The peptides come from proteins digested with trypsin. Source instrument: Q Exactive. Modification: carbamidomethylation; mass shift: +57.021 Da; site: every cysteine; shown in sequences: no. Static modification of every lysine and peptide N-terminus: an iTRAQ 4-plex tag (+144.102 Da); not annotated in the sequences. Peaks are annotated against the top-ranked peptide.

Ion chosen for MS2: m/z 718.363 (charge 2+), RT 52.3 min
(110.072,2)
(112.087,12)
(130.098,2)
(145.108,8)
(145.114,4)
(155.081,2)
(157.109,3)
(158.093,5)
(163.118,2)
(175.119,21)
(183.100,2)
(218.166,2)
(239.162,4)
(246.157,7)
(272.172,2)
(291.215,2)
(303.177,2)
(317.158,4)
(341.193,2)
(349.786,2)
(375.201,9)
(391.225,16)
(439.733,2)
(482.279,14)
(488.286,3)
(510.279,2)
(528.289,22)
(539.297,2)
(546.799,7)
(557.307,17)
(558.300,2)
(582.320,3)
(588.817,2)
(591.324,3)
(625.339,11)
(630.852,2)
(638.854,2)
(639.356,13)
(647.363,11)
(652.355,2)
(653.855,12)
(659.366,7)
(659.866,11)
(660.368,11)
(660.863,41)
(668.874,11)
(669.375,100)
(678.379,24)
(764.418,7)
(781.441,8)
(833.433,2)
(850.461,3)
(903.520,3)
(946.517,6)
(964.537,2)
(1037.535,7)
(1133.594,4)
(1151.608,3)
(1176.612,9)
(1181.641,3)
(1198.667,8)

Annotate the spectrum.
175.12	y1
303.18	y3
528.29	y6
781.44	y8
391.23	y8++
246.16	b1
375.20	b2
488.29	b3
157.11	y1-H2O
158.09	y1-NH3
764.42	y8-NH3
850.46	y9-H3PO4
482.28	y10-H3PO4++
546.80	y11-H3PO4++
557.31	b4-H3PO4
964.54	b8-H3PO4
582.32	b11-H3PO4++
669.38	precursor-H3PO4++
155.08	internal-PG
112.09	imm. R-NH3
145.11	intact tag

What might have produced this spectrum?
{"TELS[+79.9663]PRPGAAGR": "firm, 99%"}

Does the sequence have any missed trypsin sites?
No missed cleavages.

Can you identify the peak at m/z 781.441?
The m/z 781.441 peak is y8, meaning the last 8 residues (PRPGAAGR), charge 1+.

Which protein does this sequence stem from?
Translation initiation factor eIF2B subunit delta (Eif2b4, Q61749), residues 18 to 29.